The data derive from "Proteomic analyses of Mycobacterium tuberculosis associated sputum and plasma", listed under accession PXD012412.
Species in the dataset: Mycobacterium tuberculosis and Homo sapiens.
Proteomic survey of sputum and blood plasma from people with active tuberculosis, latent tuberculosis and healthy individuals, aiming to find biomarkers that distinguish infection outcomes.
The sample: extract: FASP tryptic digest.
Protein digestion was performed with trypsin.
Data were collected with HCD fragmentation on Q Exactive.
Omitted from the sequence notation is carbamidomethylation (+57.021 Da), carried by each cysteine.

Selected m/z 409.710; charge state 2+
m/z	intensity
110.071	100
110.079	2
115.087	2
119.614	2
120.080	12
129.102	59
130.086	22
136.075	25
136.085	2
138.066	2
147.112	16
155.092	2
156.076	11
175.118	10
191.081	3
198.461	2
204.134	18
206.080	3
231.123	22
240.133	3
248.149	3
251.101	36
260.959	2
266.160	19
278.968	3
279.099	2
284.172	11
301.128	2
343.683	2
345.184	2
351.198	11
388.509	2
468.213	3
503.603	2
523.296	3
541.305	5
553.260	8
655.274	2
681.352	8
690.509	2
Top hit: HKSDFGK (high, 99%)
PTMs: none
Monoisotopic mass: 817.4083 Da
Matched intensity: 63%
Backbone bonds with an ion: 5 of 6
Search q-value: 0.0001
Measured neutral mass: 817.405 Da
Order not fixed by the main ion series: S3-D4
Ions assigned: 110.071 [imm(H)], 120.080 [imm(F)], 129.102 [y1-H2O], 130.086 [y1-NH3], 147.112 [y1], 204.134 [y2], 248.149 [b2-H2O], 266.160 [b2], 351.198 [y3], 468.213 [b4], 553.260 [y5], 655.274 [b6-NH3], 681.352 [y6]